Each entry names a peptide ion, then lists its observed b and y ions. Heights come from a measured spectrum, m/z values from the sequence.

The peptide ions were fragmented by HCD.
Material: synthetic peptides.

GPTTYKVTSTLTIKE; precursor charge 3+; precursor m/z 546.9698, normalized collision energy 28
m/z 148.060, Int. 306 "y1"
m/z 155.081, Int. 471 "b2"
m/z 245.647, Int. 53 "y4^2"
m/z 256.129, Int. 237 "b3"
m/z 276.155, Int. 613 "y2"
m/z 302.189, Int. 107 "y5^2"
m/z 324.671, Int. 13 "b6^2"
m/z 352.713, Int. 62 "y6^2"
m/z 357.177, Int. 62 "b4"
m/z 374.205, Int. 40 "b7^2"
m/z 389.239, Int. 230 "y3"
m/z 396.229, Int. 44 "y7^2"
m/z 424.729, Int. 69 "b8^2"
m/z 446.753, Int. 36 "y8^2"
m/z 468.245, Int. 28 "b9^2"
m/z 490.287, Int. 863 "y4"
m/z 518.769, Int. 34 "b10^2"
m/z 520.240, Int. 38 "b5"
m/z 560.335, Int. 184 "y10^2"
m/z 575.311, Int. 62 "b11^2"
m/z 603.371, Int. 434 "y5"
m/z 625.835, Int. 41 "b12^2"
m/z 641.866, Int. 349 "y11^2"
m/z 648.335, Int. 67 "b6"
m/z 692.390, Int. 592 "y12^2"
m/z 704.419, Int. 237 "y6"
m/z 742.914, Int. 999 "y13^2"
m/z 747.404, Int. 158 "b7"
m/z 791.440, Int. 333 "y14^2"
m/z 791.451, Int. 333 "y7"
m/z 848.451, Int. 76 "b8"
m/z 892.499, Int. 203 "y8"
m/z 935.483, Int. 64 "b9"
m/z 991.567, Int. 126 "y9"
m/z 1036.531, Int. 92 "b10"
m/z 1119.662, Int. 27 "y10"
m/z 1250.663, Int. 17 "b12"

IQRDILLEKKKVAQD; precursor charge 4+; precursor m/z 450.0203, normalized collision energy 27
m/z 134.045, Int. 74 "y1"
m/z 199.629, Int. 4 "b3^2"
m/z 242.150, Int. 13 "b2"
m/z 257.143, Int. 73 "b4^2"
m/z 262.103, Int. 17 "y2"
m/z 313.685, Int. 36 "b5^2"
m/z 333.140, Int. 8 "y3"
m/z 344.703, Int. 10 "y6^2"
m/z 353.545, Int. 2 "y9^3"
m/z 370.227, Int. 17 "b6^2"
m/z 391.240, Int. 13 "y10^3"
m/z 398.251, Int. 5 "b3"
m/z 408.751, Int. 98 "y7^2"
m/z 413.259, Int. 6 "b10^3"
m/z 426.769, Int. 4 "b7^2"
m/z 428.934, Int. 5 "y11^3"
m/z 432.209, Int. 3 "y4"
m/z 455.957, Int. 4 "b11^3"
m/z 467.277, Int. 2 "y12^3"
m/z 473.272, Int. 20 "y8^2"
m/z 488.980, Int. 7 "b12^3"
m/z 491.290, Int. 6 "b8^2"
m/z 512.659, Int. 46 "b13^3"
m/z 513.278, Int. 88 "b4"
m/z 519.310, Int. 129 "y13^3"
m/z 529.814, Int. 150 "y9^2"
m/z 555.338, Int. 94 "b9^2"
m/z 555.345, Int. 94 "b14^3"
m/z 560.304, Int. 22 "y5"
m/z 561.997, Int. 999 "y14^3"
m/z 586.356, Int. 146 "y10^2"
m/z 626.362, Int. 107 "b5"
m/z 642.898, Int. 18 "y11^2"
m/z 688.399, Int. 25 "y6"
m/z 700.411, Int. 6 "y12^2"
m/z 739.446, Int. 49 "b6"
m/z 816.494, Int. 10 "y7"
m/z 852.530, Int. 9 "b7"
m/z 945.536, Int. 7 "y8"
m/z 981.573, Int. 6 "b8"

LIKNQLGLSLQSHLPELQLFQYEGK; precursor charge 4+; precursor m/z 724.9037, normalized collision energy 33
m/z 147.113, Int. 89 "y1"
m/z 204.134, Int. 463 "y2"
m/z 227.175, Int. 164 "b2"
m/z 333.177, Int. 281 "y3"
m/z 355.270, Int. 17 "b3"
m/z 355.732, Int. 14 "b6^2"
m/z 384.242, Int. 39 "b7^2"
m/z 386.187, Int. 103 "y6^2"
m/z 440.784, Int. 19 "b8^2"
m/z 442.729, Int. 28 "y7^2"
m/z 469.313, Int. 75 "b4"
m/z 484.300, Int. 96 "b9^2"
m/z 496.240, Int. 679 "y4"
m/z 591.340, Int. 14 "b16^3"
m/z 597.372, Int. 194 "b5"
m/z 624.299, Int. 434 "y5"
m/z 710.456, Int. 89 "b6"
m/z 716.917, Int. 140 "b13^2"
m/z 732.890, Int. 13 "y12^2"
m/z 767.477, Int. 178 "b7"
m/z 771.367, Int. 999 "y6"
m/z 773.459, Int. 279 "b14^2"
m/z 801.420, Int. 26 "y13^2"
m/z 821.986, Int. 43 "b15^2"
m/z 844.936, Int. 14 "y14^2"
m/z 855.479, Int. 30 "b22^3"
m/z 880.561, Int. 80 "b8"
m/z 884.451, Int. 638 "y7"
m/z 886.507, Int. 551 "b16^2"
m/z 898.494, Int. 34 "b23^3"
m/z 908.965, Int. 16 "y15^2"
m/z 928.508, Int. 15 "y24^3"
m/z 943.049, Int. 163 "b17^2"
m/z 965.507, Int. 29 "y16^2"
m/z 967.594, Int. 45 "b9"
m/z 1007.078, Int. 156 "b18^2"
m/z 1009.023, Int. 51 "y17^2"
m/z 1012.510, Int. 114 "y8"
m/z 1094.076, Int. 36 "y19^2"
m/z 1125.594, Int. 26 "y9"
m/z 1254.636, Int. 15 "y10"
m/z 1295.768, Int. 16 "b12"
m/z 1351.689, Int. 209 "y11"
m/z 1432.827, Int. 36 "b13"
m/z 1464.773, Int. 30 "y12"
m/z 1545.911, Int. 82 "b14"

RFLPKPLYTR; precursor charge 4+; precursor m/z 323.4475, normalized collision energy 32
m/z 175.119, Int. 786 "y1"
m/z 304.177, Int. 999 "b2"
m/z 370.234, Int. 65 "b6^2"
m/z 417.261, Int. 152 "b3"
m/z 439.230, Int. 289 "y3"
m/z 514.314, Int. 120 "b4"
m/z 552.314, Int. 90 "y4"
m/z 642.409, Int. 190 "b5"
m/z 649.367, Int. 907 "y5"

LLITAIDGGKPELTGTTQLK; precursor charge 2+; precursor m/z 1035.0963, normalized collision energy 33
m/z 147.113, Int. 144 "y1"
m/z 227.175, Int. 699 "b2"
m/z 260.197, Int. 132 "y2"
m/z 340.259, Int. 117 "b3"
m/z 441.307, Int. 168 "b4"
m/z 489.303, Int. 108 "y4"
m/z 512.344, Int. 415 "b5"
m/z 647.372, Int. 169 "y6"
m/z 665.372, Int. 105 "y13^2"
m/z 722.886, Int. 85 "y14^2"
m/z 748.420, Int. 115 "y7"
m/z 814.946, Int. 106 "y16^2"
m/z 861.504, Int. 189 "y8"
m/z 865.470, Int. 175 "y17^2"
m/z 922.012, Int. 115 "y18^2"
m/z 1087.599, Int. 999 "y10"
m/z 1215.694, Int. 107 "y11"
m/z 1329.737, Int. 437 "y13"
m/z 1444.764, Int. 479 "y14"
m/z 1557.848, Int. 262 "y15"
m/z 1729.933, Int. 94 "y17"

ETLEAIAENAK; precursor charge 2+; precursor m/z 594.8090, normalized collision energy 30
m/z 147.113, Int. 515 "y1"
m/z 231.098, Int. 293 "b2"
m/z 332.193, Int. 219 "y3"
m/z 423.222, Int. 187 "y8^2"
m/z 461.235, Int. 267 "y4"
m/z 473.224, Int. 74 "b4"
m/z 532.273, Int. 999 "y5"
m/z 645.357, Int. 740 "y6"
m/z 716.394, Int. 937 "y7"
m/z 728.383, Int. 79 "b7"
m/z 845.436, Int. 815 "y8"
m/z 958.520, Int. 346 "y9"

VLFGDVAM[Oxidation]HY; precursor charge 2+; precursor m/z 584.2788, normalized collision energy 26
m/z 182.081, Int. 54 "y1"
m/z 213.160, Int. 416 "b2"
m/z 319.140, Int. 42 "y2"
m/z 360.228, Int. 41 "b3"
m/z 376.158, Int. 3 "y6^2"
m/z 417.250, Int. 12 "b4"
m/z 466.175, Int. 33 "y3"
m/z 478.203, Int. 335 "y8^2"
m/z 532.277, Int. 21 "b5"
m/z 534.745, Int. 91 "y9^2"
m/z 537.213, Int. 116 "y4"
m/z 631.345, Int. 11 "b6"
m/z 636.281, Int. 80 "y5"
m/z 702.382, Int. 3 "b7"
m/z 751.308, Int. 101 "y6"
m/z 808.329, Int. 402 "y7"
m/z 955.398, Int. 999 "y8"
m/z 1068.482, Int. 69 "y9"

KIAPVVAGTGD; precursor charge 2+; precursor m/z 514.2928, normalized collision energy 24
m/z 134.045, Int. 300 "y1"
m/z 191.066, Int. 969 "y2"
m/z 242.186, Int. 99 "b2"
m/z 292.114, Int. 324 "y3"
m/z 304.710, Int. 34 "b6^2"
m/z 313.223, Int. 715 "b3"
m/z 340.229, Int. 168 "b7^2"
m/z 349.135, Int. 425 "y4"
m/z 368.739, Int. 202 "b8^2"
m/z 419.263, Int. 175 "b9^2"
m/z 420.173, Int. 834 "y5"
m/z 447.774, Int. 71 "b10^2"
m/z 509.345, Int. 336 "b5"
m/z 519.241, Int. 282 "y6"
m/z 608.413, Int. 999 "b6"
m/z 618.309, Int. 25 "y7"
m/z 679.450, Int. 664 "b7"
m/z 715.362, Int. 613 "y8"
m/z 736.472, Int. 384 "b8"
m/z 786.399, Int. 104 "y9"
m/z 837.519, Int. 543 "b9"
m/z 894.541, Int. 125 "b10"